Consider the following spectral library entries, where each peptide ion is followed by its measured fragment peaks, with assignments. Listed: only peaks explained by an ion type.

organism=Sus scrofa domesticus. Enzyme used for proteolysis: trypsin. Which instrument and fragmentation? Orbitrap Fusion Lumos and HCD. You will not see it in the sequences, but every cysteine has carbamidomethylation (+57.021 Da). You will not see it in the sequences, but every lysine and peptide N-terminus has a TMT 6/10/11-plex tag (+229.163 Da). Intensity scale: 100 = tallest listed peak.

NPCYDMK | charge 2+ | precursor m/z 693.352
133.04 3 immonium C(cam)
136.08 5 immonium Y
230.17 100 cleaved tag
316.22 14 a1
344.21 24 b1
359.25 4 y1-NH3
376.28 19 y1
439.13 3 int(CYD)
441.27 2 b2
507.32 20 y2
536.18 7 int(PCYD)
573.30 3 a3
601.30 3 b3
622.34 6 y3
684.84 2 parent-NH3²⁺
785.40 7 y4
879.38 8 b5
945.43 6 y5
1042.49 14 y6
Confidence in the match: 99%